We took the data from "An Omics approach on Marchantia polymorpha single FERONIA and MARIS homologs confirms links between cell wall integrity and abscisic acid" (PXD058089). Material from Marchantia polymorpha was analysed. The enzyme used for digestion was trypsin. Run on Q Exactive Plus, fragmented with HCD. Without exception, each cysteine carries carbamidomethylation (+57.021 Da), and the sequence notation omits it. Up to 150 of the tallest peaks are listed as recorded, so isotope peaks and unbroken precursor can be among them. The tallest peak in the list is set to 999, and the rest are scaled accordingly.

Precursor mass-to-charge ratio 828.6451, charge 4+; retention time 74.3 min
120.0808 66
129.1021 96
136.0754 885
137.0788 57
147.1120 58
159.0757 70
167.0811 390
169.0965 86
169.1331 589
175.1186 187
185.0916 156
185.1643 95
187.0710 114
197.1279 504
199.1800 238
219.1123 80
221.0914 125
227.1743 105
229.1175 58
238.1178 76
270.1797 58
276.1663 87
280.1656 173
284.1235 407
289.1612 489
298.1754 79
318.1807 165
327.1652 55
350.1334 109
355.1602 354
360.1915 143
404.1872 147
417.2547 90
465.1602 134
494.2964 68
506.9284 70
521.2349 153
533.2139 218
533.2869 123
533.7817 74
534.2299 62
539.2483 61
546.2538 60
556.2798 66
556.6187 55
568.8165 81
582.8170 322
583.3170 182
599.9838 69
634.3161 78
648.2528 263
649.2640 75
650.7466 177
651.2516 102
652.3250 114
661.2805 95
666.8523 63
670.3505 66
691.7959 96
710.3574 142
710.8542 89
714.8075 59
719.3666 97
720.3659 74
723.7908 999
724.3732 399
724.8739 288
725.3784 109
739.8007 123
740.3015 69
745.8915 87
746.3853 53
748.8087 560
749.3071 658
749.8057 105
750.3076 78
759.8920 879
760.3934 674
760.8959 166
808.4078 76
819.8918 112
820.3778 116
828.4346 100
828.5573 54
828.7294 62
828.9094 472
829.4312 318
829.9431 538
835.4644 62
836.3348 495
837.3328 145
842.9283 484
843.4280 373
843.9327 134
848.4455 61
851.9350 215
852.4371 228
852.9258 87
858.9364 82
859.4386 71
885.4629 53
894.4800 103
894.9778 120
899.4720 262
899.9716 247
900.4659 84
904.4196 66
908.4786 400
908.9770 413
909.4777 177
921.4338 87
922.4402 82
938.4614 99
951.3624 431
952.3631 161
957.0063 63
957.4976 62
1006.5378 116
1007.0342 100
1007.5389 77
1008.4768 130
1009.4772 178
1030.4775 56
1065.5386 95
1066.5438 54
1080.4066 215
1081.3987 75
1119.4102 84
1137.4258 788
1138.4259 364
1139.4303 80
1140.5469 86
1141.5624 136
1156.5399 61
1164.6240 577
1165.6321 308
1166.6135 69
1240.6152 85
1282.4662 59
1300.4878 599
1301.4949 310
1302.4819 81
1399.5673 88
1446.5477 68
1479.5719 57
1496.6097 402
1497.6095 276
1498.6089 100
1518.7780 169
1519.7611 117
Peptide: LIKDVHETEVPADAPSLPVYGEDSTDEDNR (near certain)
Mods: none
Calculated mass: 3310.5477 Da
Precursor mass error: +1.1 ppm
Matched intensity: 72%
Cleavages seen: 20 of 29
Protein's organism: Marchantia polymorpha
Neutral mass: 3310.551 Da
Interpreted peaks: 136.0754 = Imm-Y, 137.0788 = Imm-Y M+1, 159.0757 = int(AD-CO), 167.0811 = int(PS-H2O), 169.0965 = int(PA), 169.1331 = b3-H2O++, 175.1186 = y1+, 185.0916 = int(PS), 187.0710 = int(AD), 197.1279 = int(VP), 199.1800 = a2+, 221.0914 = int(YG), 227.1743 = b2+, 229.1175 = int(EV), 280.1656 = int(PSL-H2O), 284.1235 = int(PAD), 289.1612 = y2+, 298.1754 = int(PSL), 350.1334 = int(YGE), 355.1602 = int(PADA), 360.1915 = int(PVY), 404.1872 = y3+, 465.1602 = int(YGED), 494.2964 = int(PSLPV), 506.9284 = b14+++, 533.2869 = b9++, 539.2483 = int(PADAPS), 546.2538 = int(PVYGE), 582.8170 = b10++, 583.3170 = b10++ M+1, 648.2528 = y5+, 650.7466 = y11++, 651.2516 = y11++ M+1, 661.2805 = int(PVYGED), 666.8523 = b12++, 724.3732 = b13++, 724.8739 = b13++ M+1, 725.3784 = b13++ M+2, 739.8007 = y13-H2O++, 740.3015 = y13-H2O++ M+1, 748.8087 = y13++, 749.3071 = y6+, 750.3076 = y6+ M+1, 759.8920 = b14++, 760.3934 = b14++ M+1, 760.8959 = b14++ M+2, 835.4644 = b7+, 836.3348 = y7+, 837.3328 = y7+ M+1, 842.9283 = b16-H2O++, 843.4280 = b16-H2O++ M+1, 843.9327 = b16-H2O++ M+2, 851.9350 = b16++, 852.4371 = b16++ M+1, 899.4720 = b17-H2O++, 899.9716 = b17-H2O++ M+1, 900.4659 = b17-H2O++ M+2, 908.4786 = b17++, 908.9770 = b17++ M+1, 909.4777 = b17++ M+2, 951.3624 = y8+, 952.3631 = y8+ M+1, 957.0063 = b18++, 1006.5378 = b19++, 1007.0342 = b19++ M+1, 1007.5389 = b19++ M+2, 1008.4768 = b28+++, 1080.4066 = y9+, 1119.4102 = y10-H2O+, 1137.4258 = y10+, 1138.4259 = y10+ M+1, 1139.4303 = y10+ M+2, 1164.6240 = b10+, 1165.6321 = b10+ M+1, 1282.4662 = y11-H2O+, 1300.4878 = y11+, 1301.4949 = y11+ M+1, 1399.5673 = y12+, 1479.5719 = y13-NH3+, 1496.6097 = y13+, 1497.6095 = y13+ M+1, 1498.6089 = y13+ M+2, 1518.7780 = b14+